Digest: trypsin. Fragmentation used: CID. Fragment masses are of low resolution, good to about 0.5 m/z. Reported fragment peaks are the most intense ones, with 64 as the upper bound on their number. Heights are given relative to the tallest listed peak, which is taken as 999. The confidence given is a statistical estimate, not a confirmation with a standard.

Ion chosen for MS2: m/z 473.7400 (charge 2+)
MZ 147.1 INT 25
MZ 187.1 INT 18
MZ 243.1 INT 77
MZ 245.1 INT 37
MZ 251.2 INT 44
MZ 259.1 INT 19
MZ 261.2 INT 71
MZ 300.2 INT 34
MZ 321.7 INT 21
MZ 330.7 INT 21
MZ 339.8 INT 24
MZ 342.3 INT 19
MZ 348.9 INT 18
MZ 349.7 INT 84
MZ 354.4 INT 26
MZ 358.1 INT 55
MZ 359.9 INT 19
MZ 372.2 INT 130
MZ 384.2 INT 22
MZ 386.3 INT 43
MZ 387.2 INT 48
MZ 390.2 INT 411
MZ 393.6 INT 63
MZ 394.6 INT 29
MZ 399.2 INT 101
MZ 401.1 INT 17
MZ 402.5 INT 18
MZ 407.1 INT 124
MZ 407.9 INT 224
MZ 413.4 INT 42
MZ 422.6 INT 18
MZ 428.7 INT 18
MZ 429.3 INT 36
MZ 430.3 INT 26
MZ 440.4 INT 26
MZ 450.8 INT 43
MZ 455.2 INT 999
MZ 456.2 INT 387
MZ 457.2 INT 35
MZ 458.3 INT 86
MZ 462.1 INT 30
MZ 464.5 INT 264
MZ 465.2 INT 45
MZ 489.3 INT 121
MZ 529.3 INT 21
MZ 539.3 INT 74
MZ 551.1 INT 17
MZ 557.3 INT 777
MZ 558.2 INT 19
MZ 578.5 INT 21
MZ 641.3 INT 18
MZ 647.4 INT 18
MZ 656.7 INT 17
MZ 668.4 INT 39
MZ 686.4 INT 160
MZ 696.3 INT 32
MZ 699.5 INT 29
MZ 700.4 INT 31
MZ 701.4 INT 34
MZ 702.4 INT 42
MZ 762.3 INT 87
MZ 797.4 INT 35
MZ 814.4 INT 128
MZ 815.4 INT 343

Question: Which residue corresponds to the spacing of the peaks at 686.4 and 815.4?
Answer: Here the gap is 129.0, a match for glutamate (E) with its residue mass of 129.0.

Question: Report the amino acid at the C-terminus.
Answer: Leucine or isoleucine [L/I].

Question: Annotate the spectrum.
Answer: y2 (261.2), y3 (390.2), y4 (489.3), y7 (762.3), b3 (300.2), b4 (387.2), b5 (458.3), b6 (557.3), b7 (686.4), b8 (815.4), y2-H2O (243.1), y3-H2O (372.2), b6-H2O (539.3), b7-H2O (668.4), b8-H2O (797.4), a6 (529.3), b6 M+1 (558.2)

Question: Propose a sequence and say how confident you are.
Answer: AIDSAVEEL - secure, 99%